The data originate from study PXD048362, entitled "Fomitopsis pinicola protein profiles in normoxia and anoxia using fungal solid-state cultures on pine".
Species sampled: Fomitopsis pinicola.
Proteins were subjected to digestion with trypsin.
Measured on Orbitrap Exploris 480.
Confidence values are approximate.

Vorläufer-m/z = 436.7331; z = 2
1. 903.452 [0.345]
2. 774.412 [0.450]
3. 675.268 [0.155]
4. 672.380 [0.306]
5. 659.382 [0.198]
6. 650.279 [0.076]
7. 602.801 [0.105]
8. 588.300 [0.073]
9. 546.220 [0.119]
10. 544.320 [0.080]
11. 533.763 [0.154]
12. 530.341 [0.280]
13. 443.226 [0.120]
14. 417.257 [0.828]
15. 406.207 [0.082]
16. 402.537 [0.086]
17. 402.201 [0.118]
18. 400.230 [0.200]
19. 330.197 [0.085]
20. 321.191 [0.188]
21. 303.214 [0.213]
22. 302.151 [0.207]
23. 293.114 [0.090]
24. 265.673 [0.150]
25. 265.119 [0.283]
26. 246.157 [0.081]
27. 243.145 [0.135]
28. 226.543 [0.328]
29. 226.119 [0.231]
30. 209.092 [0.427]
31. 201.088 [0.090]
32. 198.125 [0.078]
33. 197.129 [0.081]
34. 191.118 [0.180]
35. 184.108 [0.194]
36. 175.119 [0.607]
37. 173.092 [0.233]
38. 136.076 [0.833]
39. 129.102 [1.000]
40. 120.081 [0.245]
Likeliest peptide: AEGAGQLAR - 90%
Monoisotopic mass: 871.4512 Da
Bonds covered: 4 of 8
From protein: Bacterial surface antigen (D15) domain-containing protein (FOMPIDRAFT_1025378, S8DZA4)
Measured neutral mass: 871.452 Da
Stretches of unproven order: A1-E2, G3-A4, G5-L7
Peak identities:
ion	m/z
y1	175.119
y2	246.157
y5	544.320
y7	672.380
b2	201.088
a2	173.092
Probably co-isolated: NKYEDEINKR (3+), giving b2 243.145, y2 303.214, b3 406.207, y3 417.257, y4 530.341, b5 650.279, y5 659.382, y6 774.412, y7 903.452